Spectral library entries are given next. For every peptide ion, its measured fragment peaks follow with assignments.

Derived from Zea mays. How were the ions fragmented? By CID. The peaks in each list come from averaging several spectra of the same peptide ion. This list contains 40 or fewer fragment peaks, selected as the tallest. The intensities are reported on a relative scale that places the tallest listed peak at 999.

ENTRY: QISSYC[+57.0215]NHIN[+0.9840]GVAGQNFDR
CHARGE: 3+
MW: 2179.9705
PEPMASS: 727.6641
544.2297 [187] 551.2564 [82][y4] 567.2279 [63] 596.7892 [39] 601.2529 [98][b10-NH3++] 618.8238 [167]
619.3275 [438] 647.2775 [62][y17+++] 679.2901 [149][y5] 715.9749 [54] 721.6491 [646][parent-H2O+++] 721.9850 [999][parent-NH3+++]
736.3241 [158][y6] 767.8147 [48] 801.8458 [242][y14++] 807.3670 [203][y7] 808.3644 [210][y7 isotope] 883.3798 [175][y15++]
918.8880 [45] 926.8879 [185][y16++] 961.8915 [90][y17-NH3++] 970.4086 [509][y17++] 1025.5118 [101] 1026.5215 [284]
1027.4517 [73] 1051.4767 [50] 1078.4777 [136][y10]
How sure: very high, 98%

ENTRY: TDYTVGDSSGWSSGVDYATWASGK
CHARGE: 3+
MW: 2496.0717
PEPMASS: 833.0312
217.0827 [144][b2] 463.1711 [239][b4-H2O] 481.1844 [271][b4] 544.2289 [78] 548.2761 [220][y5] 562.2390 [577][b5-H2O]
571.7359 [141] 580.2530 [154][b5] 591.2560 [138] 621.2849 [200][y12++] 649.3216 [583][y6] 665.2969 [115]
677.2554 [89] 683.2724 [101] 692.2764 [130] 720.3591 [631][y7] 752.2992 [243][b7] 839.3301 [83][b8]
865.4102 [96][y8-H2O] 882.3724 [101] 883.4220 [404][y8] 959.8976 [262] 960.4172 [136] 965.3618 [219][b10-H2O]
983.3740 [145][b10] 998.4472 [999][y9] 1035.3883 [51] 1050.4705 [124] 1097.5049 [267][y10] 1127.5999 [62]
1154.5540 [154] 1155.5612 [263] 1169.4603 [126][b11] 1243.5895 [72] 1310.5747 [63][y13-H2O]
How sure: very high, 99%

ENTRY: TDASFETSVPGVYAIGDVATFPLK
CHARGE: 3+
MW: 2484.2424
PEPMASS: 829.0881
357.2427 [173][y3] 488.2427 [145][int. PGVYA] 504.3098 [131][y4] 530.7967 [74][y10++] 596.2710 [139] 605.3556 [139][y5]
633.2402 [79][b6-H2O] 651.2533 [158][b6] 676.3930 [279][y6] 677.8010 [149] 713.3209 [136] 730.3366 [298]
734.2916 [90][b7-H2O] 752.2985 [124][b7] 773.3704 [120] 774.4168 [323][y15++] 775.4428 [218] 776.4626 [69]
803.3092 [92] 821.3220 [161][b8-H2O] 830.8979 [106] 839.3299 [100][b8] 890.4854 [270][y8] 902.3750 [148]
920.3878 [481][b9-H2O] 938.3988 [296][b9] 947.5059 [999][y9] 1060.5876 [297][y10] 1092.4718 [99][b11] 1131.6282 [188][y11]
1191.5414 [162][b12] 1294.6874 [98][y12]
How sure: very high, 99%

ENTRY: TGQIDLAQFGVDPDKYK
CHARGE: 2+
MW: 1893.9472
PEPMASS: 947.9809
215.1297 [100] 287.1303 [198][b3] 310.1661 [119][y2] 400.2097 [166][b4] 439.2770 [123] 442.1785 [99]
497.2267 [181][b5-H2O] 514.2934 [99] 515.2387 [269][b5] 562.2682 [123] 589.3305 [129] 611.2985 [111][b6-NH3]
628.3255 [147][b6] 650.3411 [999][y5] 651.3592 [181] 652.3419 [177] 681.3411 [163][b7-H2O] 699.3571 [494][b7]
717.3942 [234] 765.3710 [424][y6] 767.3769 [198] 806.4245 [123] 827.4098 [181][b8] 828.4115 [251]
868.9337 [119][y15++] 897.4528 [329][y16++] 912.4474 [136] 921.4610 [302][y8] 938.9561 [128][parent-H2O++] 939.4603 [505][parent-NH3++]
975.4818 [236] 1068.5159 [335][y9] 1069.5330 [306][y9 isotope] 1130.5637 [126][b11] 1196.5634 [109][y10] 1197.5917 [348]
1245.5957 [346][b12] 1267.6157 [148][y11] 1268.6241 [176][y11 isotope] 1586.8047 [99]
How sure: very high, 99%

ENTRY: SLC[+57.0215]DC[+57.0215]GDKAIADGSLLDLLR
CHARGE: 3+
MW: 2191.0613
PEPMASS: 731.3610
361.1453 [116][b3] 401.2800 [138][y3] 476.1726 [96][b4] 504.1909 [236][b9++] 516.3054 [549][y4] 546.7349 [140]
560.7324 [220][b10++] 596.2499 [215][b11++] 625.7317 [84] 629.3885 [999][y5] 653.7642 [216][b12++] 658.9761 [101]
664.6454 [255][y18+++] 682.2747 [187][b13++] 716.7852 [196][b14-H2O++] 725.3448 [210][parent-H2O+++] 725.7902 [184][b14++] 742.4717 [500][y6]
773.3275 [155][b15-H2O++] 778.9236 [117][y15++] 779.4243 [141][y15++ isotope] 782.8305 [108] 807.2637 [144] 808.2570 [141]
829.5019 [312][y7] 858.9392 [164][y16++] 859.4392 [207][y16++ isotope] 886.5223 [534][y8] 916.4518 [371][y17++] 936.3413 [89][b8]
987.9605 [87][y18-NH3++] 989.3710 [70][b9-H2O] 996.4669 [590][y18++] 1001.5484 [600][y9] 1007.3782 [496][b9] 1054.5721 [81][y10-H2O]
1072.5858 [569][y10] 1106.4120 [66] 1120.4602 [175][b10] 1191.5020 [66][b11]
How sure: very high, 99%